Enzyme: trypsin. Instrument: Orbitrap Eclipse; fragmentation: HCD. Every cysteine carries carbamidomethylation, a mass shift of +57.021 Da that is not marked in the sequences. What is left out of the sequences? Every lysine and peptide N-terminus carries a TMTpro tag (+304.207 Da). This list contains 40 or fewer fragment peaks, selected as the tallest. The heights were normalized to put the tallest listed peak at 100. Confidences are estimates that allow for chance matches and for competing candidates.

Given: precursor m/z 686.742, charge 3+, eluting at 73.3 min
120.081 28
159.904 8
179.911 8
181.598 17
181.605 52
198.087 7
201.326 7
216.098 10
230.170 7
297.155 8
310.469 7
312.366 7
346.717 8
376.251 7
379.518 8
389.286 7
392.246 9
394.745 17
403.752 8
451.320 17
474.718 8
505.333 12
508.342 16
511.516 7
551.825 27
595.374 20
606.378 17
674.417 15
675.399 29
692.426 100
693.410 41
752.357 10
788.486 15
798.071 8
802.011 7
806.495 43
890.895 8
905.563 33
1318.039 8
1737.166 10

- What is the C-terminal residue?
  That is lysine (K).

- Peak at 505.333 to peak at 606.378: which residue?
  Spacing 101.045 -> threonine (T), residue mass 101.048.

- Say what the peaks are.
  y_1: 451.32
y_2: 508.34
y_3: 595.37
y_4: 692.43
y_4++: 346.72
b_1: 392.25
b_2: 505.33
b_3: 606.38
b_4: 693.41
b_5: 806.50
b_6: 905.56
y_4-H2O: 674.42
b_4-H2O: 675.40
b_5-H2O: 788.49
int(NT-H2O): 198.09
int(NT): 216.10
immonium F: 120.08

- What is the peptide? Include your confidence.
    SITSLVNTFVPSGK (very high, 99%)

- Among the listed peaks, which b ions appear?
  b1, b2, b3, b4, b5 and b6.

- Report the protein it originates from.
  Acid ceramidase (Asah1, Q9WV54), residues 78 to 91.

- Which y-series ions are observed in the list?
  y1, y2, y3 and y4.

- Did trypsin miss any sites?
  No missed cleavages.